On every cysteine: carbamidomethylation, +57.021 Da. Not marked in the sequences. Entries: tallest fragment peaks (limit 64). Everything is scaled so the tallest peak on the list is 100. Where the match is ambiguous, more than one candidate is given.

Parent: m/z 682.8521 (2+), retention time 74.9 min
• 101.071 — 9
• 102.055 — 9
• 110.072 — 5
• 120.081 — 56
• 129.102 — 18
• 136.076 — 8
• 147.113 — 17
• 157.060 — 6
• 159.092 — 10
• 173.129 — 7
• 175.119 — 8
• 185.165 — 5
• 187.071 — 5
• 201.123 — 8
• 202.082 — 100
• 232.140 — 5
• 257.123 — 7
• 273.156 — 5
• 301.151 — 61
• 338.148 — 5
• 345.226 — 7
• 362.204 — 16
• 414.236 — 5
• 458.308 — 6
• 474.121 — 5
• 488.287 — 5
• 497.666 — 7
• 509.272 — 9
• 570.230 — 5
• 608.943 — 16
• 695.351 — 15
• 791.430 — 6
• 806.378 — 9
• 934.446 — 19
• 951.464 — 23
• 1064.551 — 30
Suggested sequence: SNVIQQWFSQK
Match confidence: 0.99
Close rivals: none in contention
Modified residues: none | Matched intensity: 76% | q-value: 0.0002 | Measured neutral mass: 1363.690 Da
Ion assignments: 202.082 b2; 301.151 b3; 120.081 Imm-F; 1064.551 y8; 951.464 y7; 934.446 y7-NH3; 129.102 y1-H2O; 147.113 y1; 362.204 y3; 695.351 y5; 159.092 Imm-W; 509.272 y4; 101.071 Imm-Q; 806.378 y6-NH3; 257.123 int(QQ); 273.156 a3; 414.236 b4

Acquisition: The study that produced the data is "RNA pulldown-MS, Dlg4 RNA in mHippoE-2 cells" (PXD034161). The sample was sourced from Mus musculus. Sample conditions: strain: mHippoE-2; material: hippocampal cell line lysate; extract: RNA pulldown, streptavidin-agarose, biotin elution. Enzyme used for proteolysis: trypsin. The mass spectrometer was Q Exactive HF.